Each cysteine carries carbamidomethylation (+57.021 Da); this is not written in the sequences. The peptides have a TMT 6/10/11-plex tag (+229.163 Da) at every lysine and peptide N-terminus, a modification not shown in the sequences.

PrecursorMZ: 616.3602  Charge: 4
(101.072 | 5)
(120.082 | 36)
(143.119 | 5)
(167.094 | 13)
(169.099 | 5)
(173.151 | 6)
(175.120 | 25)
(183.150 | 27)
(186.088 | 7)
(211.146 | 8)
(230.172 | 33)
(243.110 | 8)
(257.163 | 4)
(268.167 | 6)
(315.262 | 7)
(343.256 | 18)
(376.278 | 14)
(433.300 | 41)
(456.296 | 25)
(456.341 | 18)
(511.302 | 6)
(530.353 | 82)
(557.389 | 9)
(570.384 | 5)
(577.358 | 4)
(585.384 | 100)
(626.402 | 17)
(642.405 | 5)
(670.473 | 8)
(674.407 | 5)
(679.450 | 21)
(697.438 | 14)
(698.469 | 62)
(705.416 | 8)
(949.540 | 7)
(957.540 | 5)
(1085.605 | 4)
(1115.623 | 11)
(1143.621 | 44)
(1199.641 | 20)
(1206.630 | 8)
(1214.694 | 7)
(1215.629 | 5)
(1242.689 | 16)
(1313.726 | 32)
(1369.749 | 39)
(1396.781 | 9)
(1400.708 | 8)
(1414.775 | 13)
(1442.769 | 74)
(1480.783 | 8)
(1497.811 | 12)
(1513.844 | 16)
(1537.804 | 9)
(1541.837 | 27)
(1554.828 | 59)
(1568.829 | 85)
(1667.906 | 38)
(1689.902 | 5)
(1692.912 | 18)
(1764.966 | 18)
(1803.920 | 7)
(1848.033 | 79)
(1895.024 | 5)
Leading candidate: LLEIPLGQGINQYDFKR (0.99)
Explained intensity: 42%
Cleavages seen: 13 of 16
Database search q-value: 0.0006
Protein: Bifunctional purine biosynthesis protein PurH (purH, Q0KEC0)
Protein's organism: Cupriavidus necator
Peaks accounted for:
101.072  Q immonium
120.082  F immonium
175.120  y1
230.172  intact tag
243.110  int(GQG)
268.167  int(PLG)
315.262  a1
343.256  b1
456.341  b2
557.389  a3
585.384  b3
670.473  a4
679.450  y3
698.469  b4
957.540  y5
1085.605  y6
1199.641  y7
1369.749  y9
1480.783  y10-NH3
1497.811  y10
1537.804  y11-NH3
1554.828  y11
1667.906  y12
1764.966  y13

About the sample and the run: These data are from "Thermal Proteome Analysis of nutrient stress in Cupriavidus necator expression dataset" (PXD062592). The origin of the sample is Cupriavidus necator H16. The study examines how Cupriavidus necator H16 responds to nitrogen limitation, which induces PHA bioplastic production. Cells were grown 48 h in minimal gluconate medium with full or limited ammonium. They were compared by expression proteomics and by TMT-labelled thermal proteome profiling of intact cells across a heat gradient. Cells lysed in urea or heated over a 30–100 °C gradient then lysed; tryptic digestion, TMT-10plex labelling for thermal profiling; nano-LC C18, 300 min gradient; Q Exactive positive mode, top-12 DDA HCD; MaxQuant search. Experimental condition: strain: H16; material: cells. Digestion enzyme: trypsin. The mass spectrometer was Q Exactive. Where isotope peaks gave a fragment's charge, it was converted to its singly charged m/z.